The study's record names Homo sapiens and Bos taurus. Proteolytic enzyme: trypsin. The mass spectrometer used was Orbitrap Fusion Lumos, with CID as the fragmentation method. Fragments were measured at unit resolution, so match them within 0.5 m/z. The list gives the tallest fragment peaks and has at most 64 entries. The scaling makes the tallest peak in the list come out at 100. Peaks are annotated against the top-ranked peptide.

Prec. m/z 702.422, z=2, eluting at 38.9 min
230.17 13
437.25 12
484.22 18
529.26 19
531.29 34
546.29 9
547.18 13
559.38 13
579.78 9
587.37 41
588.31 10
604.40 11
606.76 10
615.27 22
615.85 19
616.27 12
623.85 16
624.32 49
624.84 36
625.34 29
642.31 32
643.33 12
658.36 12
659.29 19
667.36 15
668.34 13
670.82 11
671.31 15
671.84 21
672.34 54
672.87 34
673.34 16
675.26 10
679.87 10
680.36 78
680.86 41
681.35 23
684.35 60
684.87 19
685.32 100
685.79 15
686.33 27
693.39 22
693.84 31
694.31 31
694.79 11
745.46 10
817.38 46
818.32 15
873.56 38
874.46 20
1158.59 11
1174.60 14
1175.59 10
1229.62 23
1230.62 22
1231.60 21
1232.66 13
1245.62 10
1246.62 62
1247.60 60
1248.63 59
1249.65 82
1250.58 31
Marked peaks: {"y5+": 531.29, "y6+": 659.29, "y8+": 817.38, "b1+": 587.37, "b3+": 745.46, "b4+": 873.56, "b4++": 437.25, "b6++": 529.26, "b7+": 1158.59, "b7++": 579.78, "b8+": 1229.62, "a1+": 559.38, "precursor-H2O++": 693.84, "b1+ isotope": 588.31, "y8+ isotope": 818.32, "b4+ isotope": 874.46, "b8+ isotope": 1230.62}
Suggested sequence: [TMT6plex]-K[TMT6plex]GTQPSTAR
How sure: 0.98
Next best: none
Mods: a TMT 6/10/11-plex tag on the N-terminus and a TMT 6/10/11-plex tag on K1
Elemental formula: C54[13C]8H108N16[15N]2O18
Calculated mass: 1402.8298 Da
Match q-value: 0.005
Protein's organism: Homo sapiens
Residues whose order the peaks leave open: G2-T3, P5-S6